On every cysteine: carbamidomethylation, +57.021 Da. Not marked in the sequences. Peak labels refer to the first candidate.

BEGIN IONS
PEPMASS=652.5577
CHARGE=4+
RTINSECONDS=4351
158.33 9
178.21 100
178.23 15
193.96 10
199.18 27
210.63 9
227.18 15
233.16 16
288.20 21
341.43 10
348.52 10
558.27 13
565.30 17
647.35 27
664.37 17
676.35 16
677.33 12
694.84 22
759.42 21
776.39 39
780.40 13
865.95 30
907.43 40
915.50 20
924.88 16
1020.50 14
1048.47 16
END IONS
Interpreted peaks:
  647.35 y_4
  776.39 y_5 +E
  907.43 y_6 +M
  1020.50 y_7 +I
Likeliest peptide: ATQLEQMKEDYSYIMETK(+114.04)ER
Confidence: 60%
Other candidates: something else, 40%
Measured neutral mass: 2606.202 Da

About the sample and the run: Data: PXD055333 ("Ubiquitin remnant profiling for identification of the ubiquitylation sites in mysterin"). Origin (species): Homo sapiens. Sample conditions: strain: HEK293T; material: cells; genotype: mysterin ATPase mutant (K2426A/K2775A) overexpression; extract: K-ε-GG ubiquitin remnant peptide enrichment. For digestion, trypsin was used. How were the spectra acquired? On Orbitrap Fusion Lumos, using HCD.